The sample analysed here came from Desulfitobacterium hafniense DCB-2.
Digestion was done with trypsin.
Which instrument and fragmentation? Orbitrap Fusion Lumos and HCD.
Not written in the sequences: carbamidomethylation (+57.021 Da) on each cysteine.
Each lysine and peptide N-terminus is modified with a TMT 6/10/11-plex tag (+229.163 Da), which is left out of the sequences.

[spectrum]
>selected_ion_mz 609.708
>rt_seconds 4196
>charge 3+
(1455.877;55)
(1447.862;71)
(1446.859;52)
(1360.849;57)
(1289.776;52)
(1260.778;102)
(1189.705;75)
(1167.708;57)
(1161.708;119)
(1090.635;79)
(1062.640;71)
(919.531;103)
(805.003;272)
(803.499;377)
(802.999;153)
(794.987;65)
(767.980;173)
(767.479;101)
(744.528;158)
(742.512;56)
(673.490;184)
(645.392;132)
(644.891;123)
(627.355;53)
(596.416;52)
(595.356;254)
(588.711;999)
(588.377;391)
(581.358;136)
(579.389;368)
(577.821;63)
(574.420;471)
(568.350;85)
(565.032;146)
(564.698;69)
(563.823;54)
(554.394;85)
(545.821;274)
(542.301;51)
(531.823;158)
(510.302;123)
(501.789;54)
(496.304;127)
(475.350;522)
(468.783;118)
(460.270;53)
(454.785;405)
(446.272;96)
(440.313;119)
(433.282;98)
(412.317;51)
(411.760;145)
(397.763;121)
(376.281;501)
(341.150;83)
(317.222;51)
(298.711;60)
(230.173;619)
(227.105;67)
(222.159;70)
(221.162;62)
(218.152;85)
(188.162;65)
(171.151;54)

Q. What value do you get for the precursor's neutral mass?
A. Neutral mass = 3 × (m/z − 1.00728) = 1826.102 Da.

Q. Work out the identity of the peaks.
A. whole tag 230.173 | b3²⁺ 298.711 | internal-PEN 341.150 | y1 376.281 | b5²⁺ 411.760 | a2 412.317 | b2 440.313 | b6-NH3²⁺ 460.270 | b6²⁺ 468.783 | y2 475.350 | b7²⁺ 542.301 | y3 574.420 | b8²⁺ 577.821 | b3-NH3 579.389 | precursor-CH4SO³⁺ 588.377 | b3 596.416 | b9²⁺ 627.355 | y4 673.490 | y5 744.528 | b6-NH3 919.531 | b8-CH4SO 1090.635 | y9-CH4SO 1167.708 | b9-CH4SO 1189.705

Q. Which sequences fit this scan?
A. PLRPENM[+15.9949]AVVVK
Confidence: very strong
Next best: n/a